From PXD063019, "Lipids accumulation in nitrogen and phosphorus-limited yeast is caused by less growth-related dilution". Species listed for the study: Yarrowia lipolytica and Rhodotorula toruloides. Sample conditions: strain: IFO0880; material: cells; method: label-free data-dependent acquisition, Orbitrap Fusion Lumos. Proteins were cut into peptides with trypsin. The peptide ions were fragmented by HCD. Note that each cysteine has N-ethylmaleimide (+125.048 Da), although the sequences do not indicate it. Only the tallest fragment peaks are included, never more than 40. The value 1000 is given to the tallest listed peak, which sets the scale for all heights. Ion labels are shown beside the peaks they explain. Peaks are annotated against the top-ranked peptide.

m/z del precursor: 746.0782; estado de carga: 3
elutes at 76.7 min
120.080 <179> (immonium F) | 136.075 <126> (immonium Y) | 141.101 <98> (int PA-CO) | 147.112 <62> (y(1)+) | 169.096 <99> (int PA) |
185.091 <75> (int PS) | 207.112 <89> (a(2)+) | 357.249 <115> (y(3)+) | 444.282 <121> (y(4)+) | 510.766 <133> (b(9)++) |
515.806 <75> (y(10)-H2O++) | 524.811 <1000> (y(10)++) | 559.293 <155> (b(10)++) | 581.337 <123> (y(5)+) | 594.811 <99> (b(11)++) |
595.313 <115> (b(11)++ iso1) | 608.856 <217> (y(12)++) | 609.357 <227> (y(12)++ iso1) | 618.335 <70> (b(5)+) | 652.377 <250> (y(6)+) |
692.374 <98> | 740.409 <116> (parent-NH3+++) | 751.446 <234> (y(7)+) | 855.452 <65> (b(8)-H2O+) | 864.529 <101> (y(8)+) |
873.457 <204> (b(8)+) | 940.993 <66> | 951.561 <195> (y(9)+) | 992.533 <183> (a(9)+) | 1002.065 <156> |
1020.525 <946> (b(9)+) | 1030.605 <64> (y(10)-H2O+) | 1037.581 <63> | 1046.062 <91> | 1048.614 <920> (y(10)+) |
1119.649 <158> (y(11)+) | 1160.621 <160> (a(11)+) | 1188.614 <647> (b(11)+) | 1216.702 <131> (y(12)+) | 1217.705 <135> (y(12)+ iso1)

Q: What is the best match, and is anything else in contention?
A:
1) YANIRPASFPAPSLVAHSPLK | very high

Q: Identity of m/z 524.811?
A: Assignment for m/z 524.811: y(10)++, i.e. the last 10 residues (PSLVAHSPLK), charge 2+.